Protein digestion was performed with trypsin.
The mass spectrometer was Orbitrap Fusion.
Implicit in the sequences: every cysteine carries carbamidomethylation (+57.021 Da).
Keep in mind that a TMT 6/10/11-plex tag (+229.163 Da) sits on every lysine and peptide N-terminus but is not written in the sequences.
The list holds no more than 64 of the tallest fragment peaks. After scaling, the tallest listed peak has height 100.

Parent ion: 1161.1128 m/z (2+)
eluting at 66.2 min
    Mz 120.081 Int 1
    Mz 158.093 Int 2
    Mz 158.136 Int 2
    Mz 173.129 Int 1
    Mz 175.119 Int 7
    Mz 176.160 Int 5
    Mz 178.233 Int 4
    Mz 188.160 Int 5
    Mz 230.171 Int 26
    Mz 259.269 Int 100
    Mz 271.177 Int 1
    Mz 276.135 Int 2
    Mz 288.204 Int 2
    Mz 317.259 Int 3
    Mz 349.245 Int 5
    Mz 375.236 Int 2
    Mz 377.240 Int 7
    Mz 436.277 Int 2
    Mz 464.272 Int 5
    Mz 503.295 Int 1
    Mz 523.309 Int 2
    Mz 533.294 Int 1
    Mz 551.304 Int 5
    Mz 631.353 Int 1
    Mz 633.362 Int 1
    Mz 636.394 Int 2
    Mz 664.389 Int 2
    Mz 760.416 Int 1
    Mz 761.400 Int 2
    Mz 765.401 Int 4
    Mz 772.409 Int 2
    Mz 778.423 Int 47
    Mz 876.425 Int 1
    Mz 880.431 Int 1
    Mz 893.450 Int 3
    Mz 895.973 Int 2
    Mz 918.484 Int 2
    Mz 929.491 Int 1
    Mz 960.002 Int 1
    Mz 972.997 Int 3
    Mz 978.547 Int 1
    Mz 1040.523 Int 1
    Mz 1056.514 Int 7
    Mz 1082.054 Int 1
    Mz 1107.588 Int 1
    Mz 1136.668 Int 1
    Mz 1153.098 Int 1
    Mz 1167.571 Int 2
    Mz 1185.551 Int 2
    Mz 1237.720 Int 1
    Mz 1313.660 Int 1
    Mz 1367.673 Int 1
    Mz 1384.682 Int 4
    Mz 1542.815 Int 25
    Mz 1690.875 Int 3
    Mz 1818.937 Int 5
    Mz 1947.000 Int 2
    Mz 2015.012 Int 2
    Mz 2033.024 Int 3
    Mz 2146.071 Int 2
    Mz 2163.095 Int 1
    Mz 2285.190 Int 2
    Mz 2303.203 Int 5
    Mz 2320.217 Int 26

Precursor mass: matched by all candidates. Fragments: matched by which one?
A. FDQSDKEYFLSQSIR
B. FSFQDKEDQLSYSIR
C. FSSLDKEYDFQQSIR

Chosen: C (FSSLDKEYDFQQSIR).

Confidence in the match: confident, 99%
Explained peaks:
m/z 120.08: Imm-F
m/z 158.09: y1-NH3
m/z 175.12: y1
m/z 230.17: tag ion
m/z 271.18: y2-NH3
m/z 276.14: internal FQ
m/z 288.20: y2
m/z 349.25: a1
m/z 375.24: y3
m/z 377.24: b1
m/z 436.28: a2
m/z 464.27: b2
m/z 503.30: y4
m/z 523.31: a3
m/z 533.29: b3-H2O
m/z 551.30: b3
m/z 631.35: y5
m/z 633.36: b7^2+
m/z 636.39: a4
m/z 664.39: b4
m/z 760.42: y6-H2O
m/z 761.40: b5-H2O
m/z 765.40: internal DKEY
m/z 772.41: b9^2+
m/z 778.42: y6
m/z 876.43: y7-NH3
m/z 893.45: y7
m/z 929.49: y13^2+
m/z 973.00: y14^2+
m/z 1056.51: y8
m/z 1136.67: b6
m/z 1185.55: y9
m/z 1542.82: y10
m/z 1690.88: b10
m/z 1818.94: b11
m/z 1947.00: b12